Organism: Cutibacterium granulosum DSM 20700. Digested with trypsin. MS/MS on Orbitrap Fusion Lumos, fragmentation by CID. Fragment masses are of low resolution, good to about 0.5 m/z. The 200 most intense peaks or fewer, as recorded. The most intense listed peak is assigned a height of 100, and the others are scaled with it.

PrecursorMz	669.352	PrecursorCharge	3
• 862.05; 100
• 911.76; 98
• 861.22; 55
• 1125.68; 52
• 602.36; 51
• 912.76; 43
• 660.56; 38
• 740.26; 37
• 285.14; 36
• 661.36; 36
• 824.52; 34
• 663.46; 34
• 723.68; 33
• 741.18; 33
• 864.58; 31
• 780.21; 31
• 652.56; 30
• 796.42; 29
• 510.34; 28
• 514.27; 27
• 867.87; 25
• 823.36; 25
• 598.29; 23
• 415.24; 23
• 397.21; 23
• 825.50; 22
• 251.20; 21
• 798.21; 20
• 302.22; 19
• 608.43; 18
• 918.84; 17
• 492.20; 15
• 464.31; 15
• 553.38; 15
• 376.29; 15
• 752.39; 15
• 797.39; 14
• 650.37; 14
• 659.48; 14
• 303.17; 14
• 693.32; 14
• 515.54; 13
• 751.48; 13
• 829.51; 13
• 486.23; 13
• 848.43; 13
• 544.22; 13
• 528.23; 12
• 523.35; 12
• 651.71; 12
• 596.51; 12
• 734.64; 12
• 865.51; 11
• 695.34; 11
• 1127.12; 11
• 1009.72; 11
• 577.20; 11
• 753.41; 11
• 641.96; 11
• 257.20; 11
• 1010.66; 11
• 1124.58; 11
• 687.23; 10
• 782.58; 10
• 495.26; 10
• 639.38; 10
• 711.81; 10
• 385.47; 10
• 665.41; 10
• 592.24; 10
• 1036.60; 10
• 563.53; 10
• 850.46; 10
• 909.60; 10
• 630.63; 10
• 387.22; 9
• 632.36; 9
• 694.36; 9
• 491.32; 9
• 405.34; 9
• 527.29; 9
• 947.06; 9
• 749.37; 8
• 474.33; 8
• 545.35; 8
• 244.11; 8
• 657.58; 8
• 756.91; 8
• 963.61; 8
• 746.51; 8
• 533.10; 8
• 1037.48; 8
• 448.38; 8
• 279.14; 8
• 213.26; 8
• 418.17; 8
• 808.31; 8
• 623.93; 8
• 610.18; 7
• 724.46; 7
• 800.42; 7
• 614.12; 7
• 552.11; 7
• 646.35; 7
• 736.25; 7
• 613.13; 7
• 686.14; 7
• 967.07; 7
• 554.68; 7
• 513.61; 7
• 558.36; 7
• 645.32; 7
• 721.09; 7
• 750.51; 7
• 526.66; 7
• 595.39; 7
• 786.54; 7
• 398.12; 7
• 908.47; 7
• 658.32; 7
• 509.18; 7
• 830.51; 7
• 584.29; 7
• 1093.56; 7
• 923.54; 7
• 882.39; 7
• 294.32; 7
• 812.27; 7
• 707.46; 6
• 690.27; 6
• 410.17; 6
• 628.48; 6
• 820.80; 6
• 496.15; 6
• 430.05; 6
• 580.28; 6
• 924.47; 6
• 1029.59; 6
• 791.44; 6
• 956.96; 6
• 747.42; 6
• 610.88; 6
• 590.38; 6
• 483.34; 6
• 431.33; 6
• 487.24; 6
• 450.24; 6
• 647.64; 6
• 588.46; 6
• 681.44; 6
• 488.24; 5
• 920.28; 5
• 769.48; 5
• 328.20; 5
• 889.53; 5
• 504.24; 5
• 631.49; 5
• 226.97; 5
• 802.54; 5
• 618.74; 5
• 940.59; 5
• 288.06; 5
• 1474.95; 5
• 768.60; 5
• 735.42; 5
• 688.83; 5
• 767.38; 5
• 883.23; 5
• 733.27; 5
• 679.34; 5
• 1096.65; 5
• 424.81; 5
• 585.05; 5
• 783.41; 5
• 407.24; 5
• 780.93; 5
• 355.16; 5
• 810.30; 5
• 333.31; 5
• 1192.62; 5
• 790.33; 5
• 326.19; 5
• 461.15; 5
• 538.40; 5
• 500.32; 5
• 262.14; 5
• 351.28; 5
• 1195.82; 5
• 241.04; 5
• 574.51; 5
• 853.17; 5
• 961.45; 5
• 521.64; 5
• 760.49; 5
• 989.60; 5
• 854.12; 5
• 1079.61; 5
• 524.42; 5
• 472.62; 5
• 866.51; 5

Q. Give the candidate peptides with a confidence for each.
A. IATELSEAGLEVLFDDRK (confident, 99%)

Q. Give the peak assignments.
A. 911.76: y(16)(2+), 861.22: y(15)(2+), 740.26: y(13)(2+), 285.14: y(2)-18, 663.46: parent-18(3+), 796.42: y(14)(2+), 510.34: b(5)-18, 415.24: b(4), 397.21: b(4)-18 or y(6)(2+), 528.23: b(5), 596.51: y(10)(2+), 947.06: y(17)(2+), 533.10: y(4), 418.17: y(3)

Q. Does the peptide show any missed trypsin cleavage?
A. Missed cleavage count: 1; located after R17.

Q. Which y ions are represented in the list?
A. y3, y4, y10, y13, y14, y15, y16 and y17.

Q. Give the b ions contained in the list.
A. b4 and b5.